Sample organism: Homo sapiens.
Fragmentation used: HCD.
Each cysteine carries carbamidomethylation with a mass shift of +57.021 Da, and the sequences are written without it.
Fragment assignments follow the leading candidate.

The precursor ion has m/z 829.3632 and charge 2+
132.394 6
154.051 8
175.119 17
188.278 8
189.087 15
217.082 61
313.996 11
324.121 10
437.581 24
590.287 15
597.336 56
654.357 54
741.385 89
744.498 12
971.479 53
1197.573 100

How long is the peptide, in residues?
Residue count: 15.

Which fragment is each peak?
y1 +R 175.119; y5 597.336; y6 +G 654.357; y7 +S 741.385; y9 +TE 971.479; y11 +PE 1197.573; b2 +SE 217.082; y11-H2O 2+ 590.287; a2 189.087

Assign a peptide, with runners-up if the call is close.
  SEEDPETESGPPVER, probability 0.99

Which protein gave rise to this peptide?
Ceramide transfer protein (CERT1, Q9Y5P4), residues 12 to 26.

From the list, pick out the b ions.
b2.

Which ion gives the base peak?
m/z 1197.573 is labelled y11, which refers to the last 11 residues (PETESGPPVER), charge 1+.

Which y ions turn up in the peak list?
y1, y5, y6, y7, y9 and y11.